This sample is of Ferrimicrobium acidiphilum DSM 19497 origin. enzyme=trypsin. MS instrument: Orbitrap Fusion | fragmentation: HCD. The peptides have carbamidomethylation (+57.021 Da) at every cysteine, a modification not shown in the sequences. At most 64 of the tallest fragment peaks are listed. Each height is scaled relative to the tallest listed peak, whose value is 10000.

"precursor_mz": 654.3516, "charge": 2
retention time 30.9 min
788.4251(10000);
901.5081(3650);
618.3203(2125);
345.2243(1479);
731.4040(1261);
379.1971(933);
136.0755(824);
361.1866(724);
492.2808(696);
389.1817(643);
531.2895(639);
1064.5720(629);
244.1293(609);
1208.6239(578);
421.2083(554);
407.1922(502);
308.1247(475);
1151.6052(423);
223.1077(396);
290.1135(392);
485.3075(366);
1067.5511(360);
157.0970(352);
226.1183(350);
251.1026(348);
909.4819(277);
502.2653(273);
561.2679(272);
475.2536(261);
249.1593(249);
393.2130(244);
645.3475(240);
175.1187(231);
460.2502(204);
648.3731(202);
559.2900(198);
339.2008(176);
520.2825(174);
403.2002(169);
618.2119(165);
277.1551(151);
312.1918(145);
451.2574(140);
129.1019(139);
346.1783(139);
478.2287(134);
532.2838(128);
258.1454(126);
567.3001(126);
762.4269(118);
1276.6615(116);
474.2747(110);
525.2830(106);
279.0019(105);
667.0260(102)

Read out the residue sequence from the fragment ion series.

The precursor appears at m/z 654.3516 with charge 2+; its neutral mass is 1306.689 Da.

y series (read from the C-terminus; start 19.018, water plus a proton):
y1 175.1187: +156.1009 = R
y3 345.2243: +170.1056 = possibly A + V, or G + L/I (order not shown)
y4 460.2502: +115.0259 = D
y5 531.2895: +71.0393 = A
y6 618.3203: +87.0308 = S
y7 731.4040: +113.0837 = L/I
y8 788.4251: +57.0211 = G
y9 901.5081: +113.0830 = L/I
y10 1064.5720: +163.0639 = Y
y11 1151.6052: +87.0332 = S
y12 1208.6239: +57.0187 = G
End of the y ladder to MH+: 99.07 = V

b-ion series, N-terminus onward, starting at 1.007 (a proton):
b ion 157.0970: +156.0897 = possibly R, or G + V (order not shown)
b ion 244.1293: +87.0323 = S
b ion 407.1922: +163.0629 = Y

These steps get as far as VGSYLGLSAD{170.1056}R, leaving the gaps open. Any L could be I.

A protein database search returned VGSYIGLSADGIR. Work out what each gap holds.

The gap of 170.1056 is GI, calculated 170.106.
The whole peptide comes to 1306.688 Da, against 1306.689 measured.

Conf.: 99%
Explained peaks: 129.1019 (a(2)); 136.0755 (imm. Y); 157.0970 (b(2)); 175.1187 (y(1)); 223.1077 (SY-CO internal); 226.1183 (b(3)-H2O); 244.1293 (b(3)); 249.1593 (YI-CO internal); 251.1026 (SY internal); 258.1454 (GLS internal); 277.1551 (YI internal); 290.1135 (GSY-H2O internal); 308.1247 (GSY internal); 345.2243 (y(3)); 379.1971 (a(4)); 389.1817 (b(4)-H2O); 407.1922 (b(4)); 421.2083 (GSYI internal); 451.2574 (y(9)²⁺); 460.2502 (y(4)); 502.2653 (b(5)-H2O); 531.2895 (y(5)); 559.2900 (b(6)-H2O); 567.3001 (y(11)-H2O²⁺); 618.3203 (y(6)); 645.3475 (p-H2O²⁺); 731.4040 (y(7)); 788.4251 (y(8)); 901.5081 (y(9)); 1064.5720 (y(10)); 1151.6052 (y(11)); 1208.6239 (y(12))